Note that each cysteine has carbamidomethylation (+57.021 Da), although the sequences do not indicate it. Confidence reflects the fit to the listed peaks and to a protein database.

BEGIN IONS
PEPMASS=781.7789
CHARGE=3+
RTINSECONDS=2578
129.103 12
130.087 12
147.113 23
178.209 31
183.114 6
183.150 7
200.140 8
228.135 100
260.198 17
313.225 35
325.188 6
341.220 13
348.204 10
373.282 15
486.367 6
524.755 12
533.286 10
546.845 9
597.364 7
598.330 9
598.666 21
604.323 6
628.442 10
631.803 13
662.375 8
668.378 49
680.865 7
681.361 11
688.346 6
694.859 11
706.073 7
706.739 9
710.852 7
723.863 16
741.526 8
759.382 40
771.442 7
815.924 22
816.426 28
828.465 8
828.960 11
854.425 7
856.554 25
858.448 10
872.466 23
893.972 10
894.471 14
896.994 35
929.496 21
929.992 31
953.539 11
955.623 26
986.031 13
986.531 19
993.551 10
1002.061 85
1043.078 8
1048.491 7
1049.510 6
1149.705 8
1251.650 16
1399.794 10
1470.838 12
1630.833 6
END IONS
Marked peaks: 129.103 y1-18 | 130.087 y1-17 | 147.113 y1 | 200.140 a3 | 228.135 b3 | 260.198 y2 | 313.225 a4 | 341.220 b4 | 348.204 int. PLH | 373.282 y3 | 486.367 y4 | 533.286 int. PLHNA | 546.845 y10(2+) | 604.323 int. PLHNAA | 628.442 y6 | 694.859 b14(2+) | 706.073 y20(3+) | 741.526 y7 | 771.442 y15(2+) | 828.465 y16(2+) | 828.960 y16(2+) 13C | 856.554 y8 | 858.448 b17(2+) | 893.972 b18(2+) | 894.471 b18(2+) 13C | 896.994 y17(2+) | 929.496 b19(2+) | 929.992 b19(2+) 13C | 953.539 y18(2+) | 955.623 y9 | 986.031 b20(2+) | 986.531 b20(2+) 13C | 993.551 y19-17(2+) | 1002.061 y19(2+) | 1149.705 y11 | 1251.650 b13 | 1399.794 y13 | 1470.838 y14
Assignment: GGLIPLHNAASYGHVDIAALLIK (99%)
Mods: none; Formula: C108H175N29O29; Calculated mass: 2342.3111 Da; Precursor mass error: +1.6 ppm; Matched intensity: 65%; Backbone bonds with an ion: 19 of 22; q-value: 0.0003; Stretches of unproven order: G1-L3, S11-Y12

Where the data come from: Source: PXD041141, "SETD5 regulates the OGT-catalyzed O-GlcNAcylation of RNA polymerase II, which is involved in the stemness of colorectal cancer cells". Species of origin: Homo sapiens. Anti-FLAG immunoprecipitation of SETD5, SDS-PAGE band excision, in-gel tryptic digestion; nanoLC C18 on an Orbitrap Fusion Lumos with HCD and oxonium-ion-triggered EThcD, data-dependent acquisition. Digestion was done with trypsin. Acquisition details: instrument Orbitrap Fusion Lumos, fragmentation HCD.